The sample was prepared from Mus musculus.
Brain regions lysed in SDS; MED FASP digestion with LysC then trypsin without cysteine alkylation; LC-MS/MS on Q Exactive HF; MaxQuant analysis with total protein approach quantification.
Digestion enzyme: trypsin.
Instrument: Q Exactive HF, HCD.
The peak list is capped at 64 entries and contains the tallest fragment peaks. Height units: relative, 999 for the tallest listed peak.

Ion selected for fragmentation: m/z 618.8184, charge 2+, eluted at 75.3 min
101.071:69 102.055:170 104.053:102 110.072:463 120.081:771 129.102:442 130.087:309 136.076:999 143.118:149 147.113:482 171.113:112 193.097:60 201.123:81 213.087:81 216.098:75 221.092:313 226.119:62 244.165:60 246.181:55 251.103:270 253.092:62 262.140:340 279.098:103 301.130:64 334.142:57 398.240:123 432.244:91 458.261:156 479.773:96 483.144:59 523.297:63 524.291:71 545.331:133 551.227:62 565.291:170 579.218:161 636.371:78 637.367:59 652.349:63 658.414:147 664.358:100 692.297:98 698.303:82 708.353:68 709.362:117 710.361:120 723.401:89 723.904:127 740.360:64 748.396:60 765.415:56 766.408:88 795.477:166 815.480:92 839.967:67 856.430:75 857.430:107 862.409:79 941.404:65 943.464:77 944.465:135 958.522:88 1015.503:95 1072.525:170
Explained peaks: 147.113 = y1 +K; 262.140 = y2 +D; 432.244 = y4 +GI; 545.331 = y5 +L; 658.414 = y6 +I; 795.477 = y7 +H; 398.240 = y7²⁺; 479.773 = y8²⁺ +Y; 279.098 = b2 +DY; 579.218 = b4 +YH; 692.297 = b5 +I; 862.409 = b7 +LG; 129.102 = y1-H2O; 130.087 = y1-NH3; 1072.525 = b9-H2O; 251.103 = a2; 551.227 = a4; 143.118 = LG-CO internal; 171.113 = LG internal; 301.130 = YH internal; 110.072 = imm. H; 136.076 = imm. Y
Proposed peptide: DYYHILGIDK
Assignment confidence: 0.99
Modifications: none | Error: +2.9 ppm | Organism: Mus musculus | Observed mass: 1235.622 Da | Stretches of unproven order: D1-Y2